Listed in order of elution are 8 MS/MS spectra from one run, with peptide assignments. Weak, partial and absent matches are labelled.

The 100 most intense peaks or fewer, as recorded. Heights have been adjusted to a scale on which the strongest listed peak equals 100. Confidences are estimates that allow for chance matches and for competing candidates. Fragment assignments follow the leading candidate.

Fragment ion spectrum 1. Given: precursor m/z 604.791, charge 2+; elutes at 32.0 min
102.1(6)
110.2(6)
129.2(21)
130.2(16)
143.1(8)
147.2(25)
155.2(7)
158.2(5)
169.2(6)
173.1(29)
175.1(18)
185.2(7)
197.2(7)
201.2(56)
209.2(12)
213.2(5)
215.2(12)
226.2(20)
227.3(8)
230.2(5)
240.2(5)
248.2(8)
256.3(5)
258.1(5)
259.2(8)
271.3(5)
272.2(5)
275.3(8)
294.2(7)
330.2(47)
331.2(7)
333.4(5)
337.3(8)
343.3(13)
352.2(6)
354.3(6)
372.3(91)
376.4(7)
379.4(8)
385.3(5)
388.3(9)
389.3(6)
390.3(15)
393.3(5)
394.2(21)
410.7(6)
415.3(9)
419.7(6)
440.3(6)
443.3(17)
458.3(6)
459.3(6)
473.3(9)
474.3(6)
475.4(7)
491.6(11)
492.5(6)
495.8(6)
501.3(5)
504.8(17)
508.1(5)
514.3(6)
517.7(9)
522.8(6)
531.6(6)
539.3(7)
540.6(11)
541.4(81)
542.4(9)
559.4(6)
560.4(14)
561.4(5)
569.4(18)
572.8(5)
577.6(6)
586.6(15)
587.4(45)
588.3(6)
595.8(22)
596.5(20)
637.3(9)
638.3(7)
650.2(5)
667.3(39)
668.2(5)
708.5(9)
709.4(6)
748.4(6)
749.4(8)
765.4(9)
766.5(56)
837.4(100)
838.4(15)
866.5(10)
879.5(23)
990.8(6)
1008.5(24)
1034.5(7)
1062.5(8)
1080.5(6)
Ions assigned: y1-H2O 129.2 | y1 147.2 | a2 173.1 | b2 201.2 | y2 275.3 | b3 330.2 | y3-H2O 354.3 | y3 372.3 | a4 415.3 | b4 443.3 | y9 2+ 504.8 | a5 514.3 | b5 542.4 | y10 2+ 569.4 | parent-H2O 2+ 595.8 | y6 667.3 | y6 isotope 668.2 | y7-H2O 748.4 | y7-NH3 749.4 | y7 766.5 | b8 837.4 | b8 isotope 838.4 | y8 879.5 | y9 1008.5 | a10 1034.5 | b10 1062.5
Possible sequences: {"AEEIVASDPQK, carrying a sodium ion in place of a proton (+21.982 Da) at an undetermined site": "strong"}

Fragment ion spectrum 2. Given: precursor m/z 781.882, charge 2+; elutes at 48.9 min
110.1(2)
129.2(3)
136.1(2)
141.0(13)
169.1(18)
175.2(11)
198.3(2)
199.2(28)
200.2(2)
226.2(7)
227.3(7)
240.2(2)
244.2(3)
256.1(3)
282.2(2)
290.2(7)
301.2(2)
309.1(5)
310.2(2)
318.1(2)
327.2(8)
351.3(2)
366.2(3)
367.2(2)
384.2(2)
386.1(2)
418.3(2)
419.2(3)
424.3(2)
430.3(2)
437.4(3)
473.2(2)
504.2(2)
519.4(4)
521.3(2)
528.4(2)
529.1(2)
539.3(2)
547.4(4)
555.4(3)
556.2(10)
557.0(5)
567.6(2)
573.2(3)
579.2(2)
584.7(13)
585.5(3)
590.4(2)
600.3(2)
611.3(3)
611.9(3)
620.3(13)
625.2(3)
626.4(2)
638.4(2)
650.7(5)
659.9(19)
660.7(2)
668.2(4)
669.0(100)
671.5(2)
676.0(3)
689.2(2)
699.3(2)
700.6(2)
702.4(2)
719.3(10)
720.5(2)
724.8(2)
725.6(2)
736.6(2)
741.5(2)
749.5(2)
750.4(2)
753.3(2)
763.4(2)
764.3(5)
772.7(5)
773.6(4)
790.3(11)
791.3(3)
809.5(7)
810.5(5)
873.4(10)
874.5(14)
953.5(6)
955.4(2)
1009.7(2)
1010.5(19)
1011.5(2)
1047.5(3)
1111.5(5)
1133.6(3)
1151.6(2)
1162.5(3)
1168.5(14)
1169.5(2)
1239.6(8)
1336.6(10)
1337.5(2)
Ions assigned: imm. H 110.1 | imm. Y 136.1 | y1 175.2 | a2 199.2 | y2 290.2 | y3 419.2 | y4 556.2 | y4 isotope 557.0 | y10 2+ 584.7 | y11 2+ 620.3 | y12-H2O 2+ 659.9 | y12 2+ 669.0 | y5-NH3 702.4 | y5 719.3 | y6 790.3 | y6 isotope 791.3 | y7 953.5 | y8 1010.5 | y8 isotope 1011.5 | y9 1111.5 | y10-NH3 1151.6 | y10 1168.5 | y10 isotope 1169.5 | y11 1239.6 | y12 1336.6 | y12 isotope 1337.5
Possible sequences: {"LIPAGTGYAYHQ(+0.98)DR": "strong"}

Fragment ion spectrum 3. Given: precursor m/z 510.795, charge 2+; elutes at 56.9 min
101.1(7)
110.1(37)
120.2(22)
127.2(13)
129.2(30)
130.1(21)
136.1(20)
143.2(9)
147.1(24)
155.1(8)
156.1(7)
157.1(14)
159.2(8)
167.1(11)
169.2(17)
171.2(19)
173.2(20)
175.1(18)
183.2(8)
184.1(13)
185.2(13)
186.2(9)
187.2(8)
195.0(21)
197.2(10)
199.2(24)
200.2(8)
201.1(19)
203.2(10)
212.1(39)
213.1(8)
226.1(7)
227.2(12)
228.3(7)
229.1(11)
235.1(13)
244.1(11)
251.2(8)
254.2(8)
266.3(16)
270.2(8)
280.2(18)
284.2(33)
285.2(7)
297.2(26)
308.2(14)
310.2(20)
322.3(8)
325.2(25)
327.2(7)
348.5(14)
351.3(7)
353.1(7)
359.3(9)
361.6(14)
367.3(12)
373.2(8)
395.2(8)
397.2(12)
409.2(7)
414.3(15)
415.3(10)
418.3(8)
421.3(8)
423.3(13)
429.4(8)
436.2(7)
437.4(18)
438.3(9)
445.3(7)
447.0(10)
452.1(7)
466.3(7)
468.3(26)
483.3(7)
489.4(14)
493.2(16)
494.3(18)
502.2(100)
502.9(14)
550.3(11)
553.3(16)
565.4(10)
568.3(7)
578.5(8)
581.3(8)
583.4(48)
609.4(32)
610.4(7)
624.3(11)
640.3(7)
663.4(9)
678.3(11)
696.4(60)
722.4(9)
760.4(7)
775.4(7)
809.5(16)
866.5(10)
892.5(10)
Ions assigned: imm. H 110.1 | a1 127.2 | y1-H2O 129.2 | y1 147.1 | b1 155.1 | a2 184.1 | b2-NH3 195.0 | b2 212.1 | y2 284.2 | a3 297.2 | b3-NH3 308.2 | b3 325.2 | y3 397.2 | b4-NH3 421.3 | y4 468.3 | parent-H2O 2+ 502.2 | b5 553.3 | y5-H2O 565.4 | y5 583.4 | b6 624.3 | y6 696.4 | y7 809.5 | y8 866.5
Possible sequences: {"(+26.02)-QGLLDALHK": "strong"}

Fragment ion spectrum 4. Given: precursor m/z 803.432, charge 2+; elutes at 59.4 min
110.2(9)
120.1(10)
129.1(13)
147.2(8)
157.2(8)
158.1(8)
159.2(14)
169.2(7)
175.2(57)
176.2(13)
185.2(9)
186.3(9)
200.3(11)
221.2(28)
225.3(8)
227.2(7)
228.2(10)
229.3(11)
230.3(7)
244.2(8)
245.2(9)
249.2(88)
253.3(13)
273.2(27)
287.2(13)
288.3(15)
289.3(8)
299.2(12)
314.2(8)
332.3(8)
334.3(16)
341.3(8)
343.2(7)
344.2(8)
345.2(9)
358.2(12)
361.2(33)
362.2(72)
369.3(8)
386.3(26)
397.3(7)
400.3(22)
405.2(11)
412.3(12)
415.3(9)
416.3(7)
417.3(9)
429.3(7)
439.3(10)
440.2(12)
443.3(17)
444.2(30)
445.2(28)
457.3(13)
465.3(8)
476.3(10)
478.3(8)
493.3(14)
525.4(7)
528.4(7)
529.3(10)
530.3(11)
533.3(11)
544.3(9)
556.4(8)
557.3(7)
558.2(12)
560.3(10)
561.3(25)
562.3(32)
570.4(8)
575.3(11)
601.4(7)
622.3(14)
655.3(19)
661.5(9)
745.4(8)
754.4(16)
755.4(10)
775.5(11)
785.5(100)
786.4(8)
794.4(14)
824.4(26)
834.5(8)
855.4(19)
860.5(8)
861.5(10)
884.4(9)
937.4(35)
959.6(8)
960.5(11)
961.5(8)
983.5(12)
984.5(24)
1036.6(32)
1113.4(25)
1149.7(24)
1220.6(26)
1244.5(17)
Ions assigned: y1-H2O 157.2 | b2 159.2 | y1 175.2 | a3 245.2 | b3 273.2 | y3-H2O 343.2 | y3-NH3 344.2 | a4 358.2 | y3 361.2 | b4-NH3 369.3 | b4 386.3 | a5 429.3 | b5-H2O 439.3 | b5-NH3 440.2 | b5 457.3 | y4 476.3 | b6 570.4 | y5 661.5 | parent-H2O 2+ 794.4 | y6 824.4 | y7 937.4 | y8 1036.6 | y9 1149.7 | y10 1220.6
Possible sequences: {"SANIALVLYK(+57.02)DGER": "moderate"}

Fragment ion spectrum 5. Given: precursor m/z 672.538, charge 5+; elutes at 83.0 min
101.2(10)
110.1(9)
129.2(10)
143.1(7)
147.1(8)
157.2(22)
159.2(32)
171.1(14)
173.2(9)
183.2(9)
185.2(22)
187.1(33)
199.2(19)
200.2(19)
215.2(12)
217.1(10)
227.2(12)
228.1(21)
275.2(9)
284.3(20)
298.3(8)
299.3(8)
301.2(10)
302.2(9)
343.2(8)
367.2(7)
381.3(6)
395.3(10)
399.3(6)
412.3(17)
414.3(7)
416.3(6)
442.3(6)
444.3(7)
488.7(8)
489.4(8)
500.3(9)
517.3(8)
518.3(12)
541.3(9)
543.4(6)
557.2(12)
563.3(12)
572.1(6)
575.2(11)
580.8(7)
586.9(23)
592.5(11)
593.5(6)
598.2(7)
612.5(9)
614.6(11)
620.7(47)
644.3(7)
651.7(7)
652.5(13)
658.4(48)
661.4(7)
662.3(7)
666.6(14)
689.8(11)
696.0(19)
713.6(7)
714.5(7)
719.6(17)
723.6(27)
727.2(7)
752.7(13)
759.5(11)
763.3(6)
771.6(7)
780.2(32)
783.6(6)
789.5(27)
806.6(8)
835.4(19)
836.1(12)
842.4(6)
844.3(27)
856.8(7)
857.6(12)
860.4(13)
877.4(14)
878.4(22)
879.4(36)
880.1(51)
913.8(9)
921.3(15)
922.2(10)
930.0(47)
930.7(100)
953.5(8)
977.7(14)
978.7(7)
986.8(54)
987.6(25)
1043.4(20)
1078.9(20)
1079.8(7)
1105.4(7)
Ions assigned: imm. H 110.1 | y1 147.1 | a2 159.2 | b2 187.1 | y2 275.2 | b3 301.2 | y3 412.3 | b4 416.3 | b5-NH3 500.3 | b5 517.3 | y4 541.3 | b6-NH3 557.2 | y15 3+ 586.9 | y5 612.5 | y16 3+ 620.7 | y17 3+ 658.4 | b7 661.4 | y18 3+ 696.0 | y19 3+ 719.6 | y20 3+ 752.7 | y6 759.5 | y13 2+ 780.2 | b9 877.4 | y15 2+ 879.4 | y16 2+ 930.0 | y8 953.5 | y17 2+ 986.8 | y18 2+ 1043.4 | y19 2+ 1078.9
Possible sequences: {"DANDTGSTDVQVALLTAQINHLQGHFAEHKK": "strong"}

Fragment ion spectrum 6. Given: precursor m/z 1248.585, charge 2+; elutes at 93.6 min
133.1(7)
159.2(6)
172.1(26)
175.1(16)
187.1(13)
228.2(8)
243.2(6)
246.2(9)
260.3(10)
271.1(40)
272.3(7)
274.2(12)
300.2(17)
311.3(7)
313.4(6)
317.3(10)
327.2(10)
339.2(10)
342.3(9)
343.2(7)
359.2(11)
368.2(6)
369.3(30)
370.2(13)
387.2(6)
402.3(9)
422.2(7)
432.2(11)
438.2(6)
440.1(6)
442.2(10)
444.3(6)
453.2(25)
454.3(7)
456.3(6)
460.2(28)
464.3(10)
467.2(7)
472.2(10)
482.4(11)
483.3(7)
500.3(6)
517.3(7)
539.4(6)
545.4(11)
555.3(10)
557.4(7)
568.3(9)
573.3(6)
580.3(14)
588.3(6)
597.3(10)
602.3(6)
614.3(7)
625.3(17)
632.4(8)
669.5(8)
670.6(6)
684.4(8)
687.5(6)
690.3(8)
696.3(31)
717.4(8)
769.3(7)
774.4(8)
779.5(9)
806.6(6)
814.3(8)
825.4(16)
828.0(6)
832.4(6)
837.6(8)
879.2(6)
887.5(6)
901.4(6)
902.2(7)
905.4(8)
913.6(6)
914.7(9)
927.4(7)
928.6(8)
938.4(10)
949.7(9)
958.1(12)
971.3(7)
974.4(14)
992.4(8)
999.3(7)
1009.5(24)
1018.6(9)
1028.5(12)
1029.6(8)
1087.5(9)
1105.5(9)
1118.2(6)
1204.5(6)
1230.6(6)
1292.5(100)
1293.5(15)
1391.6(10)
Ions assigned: a2 159.2 | y1 175.1 | b2 187.1 | b3 300.2 | a4 432.2 | b4-H2O 442.2 | y3 453.2 | y3 isotope 454.3 | b4 460.2 | a5 545.4 | b5-H2O 555.3 | y4 568.3 | b5 573.3 | a6 602.3 | y5 625.3 | b7-H2O 669.5 | y6 696.3 | b8 774.4 | y7 825.4 | y16 2+ 905.4 | y8 938.4 | b9-H2O 974.4 | y9 1009.5 | b10-H2O 1087.5 | b10 1105.5 | y12 1292.5 | y12 isotope 1293.5 | y13 1391.6
Possible sequences: {"SVLC(+57.02)IGGSW(+31.99)LVPADALEAGDYDR": "strong"}

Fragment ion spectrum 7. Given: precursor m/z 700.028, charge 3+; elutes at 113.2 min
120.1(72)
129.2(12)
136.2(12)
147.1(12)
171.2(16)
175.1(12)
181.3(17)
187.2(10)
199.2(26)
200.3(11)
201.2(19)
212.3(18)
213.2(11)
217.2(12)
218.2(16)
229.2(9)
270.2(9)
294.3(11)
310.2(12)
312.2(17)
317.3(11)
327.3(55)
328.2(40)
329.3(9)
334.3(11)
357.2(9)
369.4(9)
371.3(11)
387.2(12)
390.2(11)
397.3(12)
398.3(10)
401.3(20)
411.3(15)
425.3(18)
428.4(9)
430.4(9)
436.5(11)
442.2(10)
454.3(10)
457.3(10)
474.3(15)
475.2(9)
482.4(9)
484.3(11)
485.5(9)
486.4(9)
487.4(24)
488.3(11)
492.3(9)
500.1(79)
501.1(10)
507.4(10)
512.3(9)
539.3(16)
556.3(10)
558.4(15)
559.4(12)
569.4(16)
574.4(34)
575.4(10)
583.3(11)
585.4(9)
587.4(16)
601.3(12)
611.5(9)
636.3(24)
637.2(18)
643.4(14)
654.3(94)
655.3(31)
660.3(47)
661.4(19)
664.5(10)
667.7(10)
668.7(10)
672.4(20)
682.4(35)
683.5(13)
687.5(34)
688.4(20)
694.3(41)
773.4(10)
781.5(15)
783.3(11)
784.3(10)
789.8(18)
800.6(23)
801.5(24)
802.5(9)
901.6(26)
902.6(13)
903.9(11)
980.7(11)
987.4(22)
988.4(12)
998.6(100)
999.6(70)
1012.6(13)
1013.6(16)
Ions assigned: imm. F 120.1 | y1 147.1 | y2 218.2 | y3 317.3 | y4 430.4 | y5 487.4 | y10 2+ 500.1 | b5 539.3 | y6 574.4 | y6 isotope 575.4 | b6-H2O 636.3 | b6 654.3 | b6 isotope 655.3 | y7 687.5 | parent-H2O 3+ 694.3 | b7-H2O 783.3 | y8 800.6 | y9 901.6 | y9 isotope 902.6 | b9 987.4 | b9 isotope 988.4 | y10 998.6 | y10 isotope 999.6
Possible sequences: {"(+26.02)-EGDPNDFADIPTLLSGLVAK": "strong"}

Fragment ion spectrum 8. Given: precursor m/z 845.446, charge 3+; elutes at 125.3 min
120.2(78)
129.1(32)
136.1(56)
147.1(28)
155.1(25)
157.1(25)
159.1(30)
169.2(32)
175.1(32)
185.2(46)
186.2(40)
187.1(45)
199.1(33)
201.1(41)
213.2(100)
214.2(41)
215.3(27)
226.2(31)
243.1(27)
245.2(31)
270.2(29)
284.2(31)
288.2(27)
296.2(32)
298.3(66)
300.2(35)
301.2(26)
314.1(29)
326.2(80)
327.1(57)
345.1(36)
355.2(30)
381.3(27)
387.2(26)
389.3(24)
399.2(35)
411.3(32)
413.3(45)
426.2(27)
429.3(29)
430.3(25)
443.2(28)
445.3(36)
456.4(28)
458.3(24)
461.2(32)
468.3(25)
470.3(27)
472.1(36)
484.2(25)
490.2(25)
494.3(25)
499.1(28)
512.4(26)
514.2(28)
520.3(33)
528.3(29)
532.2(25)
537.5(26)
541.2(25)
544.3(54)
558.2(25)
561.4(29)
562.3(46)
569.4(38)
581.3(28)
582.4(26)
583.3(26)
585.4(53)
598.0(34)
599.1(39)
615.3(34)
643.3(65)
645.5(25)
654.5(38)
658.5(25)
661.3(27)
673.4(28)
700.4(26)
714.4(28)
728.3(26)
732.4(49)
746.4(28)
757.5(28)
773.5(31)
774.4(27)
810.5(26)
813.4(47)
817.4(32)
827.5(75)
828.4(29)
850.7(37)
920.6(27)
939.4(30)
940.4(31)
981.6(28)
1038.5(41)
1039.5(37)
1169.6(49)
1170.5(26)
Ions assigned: imm. F 120.2 | y1-H2O 157.1 | y1 175.1 | a2 185.2 | b2 213.2 | y2-H2O 270.2 | b3 284.2 | y2 288.2 | b4 355.2 | b5-H2O 484.2 | y4 514.2 | y5 585.4 | y6 700.4 | y7 757.5 | b8 773.5 | y11 1169.6 | y11 isotope 1170.5
Possible sequences: {"VIAAM(+15.99)AAEMFSLIPSEVGDALLIR as its M+1 isotope": "moderate", "VIAAMAAEM(+15.99)FSLIPSEVGDALLIR as its M+1 isotope": "very weak"}
Positional isomers that this scan does not fully resolve.

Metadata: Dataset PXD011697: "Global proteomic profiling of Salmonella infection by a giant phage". Sample details: organism: Salmonella enterica serovar Typhimurium; material: cells; medium: M9CA medium with glucose. Digestion was done with trypsin. Run on Orbitrap Fusion Lumos. MS2 resolution: low (0.5 m/z tolerance).